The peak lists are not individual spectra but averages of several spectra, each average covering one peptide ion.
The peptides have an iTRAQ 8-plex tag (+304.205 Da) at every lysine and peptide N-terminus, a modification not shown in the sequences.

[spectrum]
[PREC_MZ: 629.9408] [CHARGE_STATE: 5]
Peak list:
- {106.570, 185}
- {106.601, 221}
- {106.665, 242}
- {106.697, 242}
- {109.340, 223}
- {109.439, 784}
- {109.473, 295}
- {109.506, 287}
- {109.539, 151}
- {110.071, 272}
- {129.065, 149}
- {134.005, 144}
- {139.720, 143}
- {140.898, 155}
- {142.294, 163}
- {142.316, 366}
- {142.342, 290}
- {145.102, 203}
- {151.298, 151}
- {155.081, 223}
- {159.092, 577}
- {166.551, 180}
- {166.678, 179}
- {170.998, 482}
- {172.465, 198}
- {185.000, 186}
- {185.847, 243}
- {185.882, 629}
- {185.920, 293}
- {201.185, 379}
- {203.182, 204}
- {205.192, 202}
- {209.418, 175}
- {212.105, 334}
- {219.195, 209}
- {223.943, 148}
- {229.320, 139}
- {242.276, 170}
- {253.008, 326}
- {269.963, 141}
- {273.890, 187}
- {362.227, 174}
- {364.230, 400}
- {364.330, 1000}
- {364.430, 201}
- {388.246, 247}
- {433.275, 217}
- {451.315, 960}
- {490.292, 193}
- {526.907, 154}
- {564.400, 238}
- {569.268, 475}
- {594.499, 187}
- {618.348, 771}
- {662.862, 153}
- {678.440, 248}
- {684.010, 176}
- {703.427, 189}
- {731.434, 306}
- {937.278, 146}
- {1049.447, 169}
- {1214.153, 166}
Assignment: GAGQIVTWVSDPMHGNTIMAPGGLK (confidence 90%)
PTMs: only the fixed ones
Elemental formula: C125[13C]14H225N37[15N]2O39S2
Calculated mass: 3144.6674 Da
Protein: Phospho-2-dehydro-3-deoxyheptonate aldolase 2, chloroplastic (DHS2, Q00218)
Location: 387-411
Species: Arabidopsis thaliana
What each peak is: 110.071 [immonium H], 159.092 [immonium W], 212.105 [int(PGG)], 362.227 [b1], 388.246 [y5 2+], 433.275 [b2], 451.315 [y1], 490.292 [b3], 564.400 [y2], 618.348 [b4], 678.440 [y4], 703.427 [a5], 731.434 [b5]

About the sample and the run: Sample organism: Arabidopsis thaliana. MS2 fragmentation method: HCD.